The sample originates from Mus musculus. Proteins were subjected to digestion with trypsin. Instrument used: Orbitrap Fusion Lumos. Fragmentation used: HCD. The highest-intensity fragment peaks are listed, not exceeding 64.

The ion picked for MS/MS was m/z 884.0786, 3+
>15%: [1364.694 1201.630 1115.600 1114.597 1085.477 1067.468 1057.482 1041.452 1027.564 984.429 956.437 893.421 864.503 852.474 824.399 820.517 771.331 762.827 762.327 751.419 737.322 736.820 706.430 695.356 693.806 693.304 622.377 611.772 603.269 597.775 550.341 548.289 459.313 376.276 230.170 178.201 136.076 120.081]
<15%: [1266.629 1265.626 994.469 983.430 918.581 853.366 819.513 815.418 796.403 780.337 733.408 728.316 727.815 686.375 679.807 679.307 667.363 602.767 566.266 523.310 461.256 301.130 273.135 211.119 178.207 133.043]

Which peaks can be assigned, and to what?
F immonium = 120.081, C(cam) immonium = 133.043, Y immonium = 136.076, cleaved tag = 230.170, internal HY-CO = 273.135, internal HY = 301.130, y1+ = 376.276, y2-CH4SO+ = 459.313, b3+ = 461.256, y2+ = 523.310, b4+ = 548.289, b9-H2O++ = 602.767, b9-H2O++ isotope = 603.269, b9++ = 611.772, y3-CH4SO+ = 622.377, a5+ = 667.363, y3+ = 686.375, b10++ = 693.304, b10++ isotope = 693.806, b5+ = 695.356, b11-H2O++ = 727.815, b11-H2O++ isotope = 728.316, b11++ = 736.820, b11++ isotope = 737.322, y4-CH4SO+ = 751.419, b12-H2O++ = 771.331, b12++ = 780.337, a6+ = 796.403, y4+ = 815.418, b6+ = 824.399, y5-CH4SO+ = 864.503, a7+ = 956.437, b7+ = 984.429, y6-CH4SO+ = 1027.564, a8+ = 1057.482, b8-H2O+ = 1067.468, b8+ = 1085.477, y7-CH4SO+ = 1114.597, y7-CH4SO+ isotope = 1115.600, y8-CH4SO+ = 1201.630, y8+ = 1265.626, y8+ isotope = 1266.629, y9-CH4SO+ = 1364.694

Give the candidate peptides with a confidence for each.
[TMT6plex]-GSSSFEC[Carbamidomethyl]THYSSYLEYM[Oxidation]K[TMT6plex]
Estimated confidence: 99%
Alternative assignments: none

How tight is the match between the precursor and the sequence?
Compared with the calculated m/z (884.0784), the error amounts to +0.3 ppm.

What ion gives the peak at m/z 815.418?
m/z 815.418: y4+, the last 4 residues (EYMK), charge 1+.

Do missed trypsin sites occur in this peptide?
No.

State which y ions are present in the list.
y1, y2, y3, y4 and y8.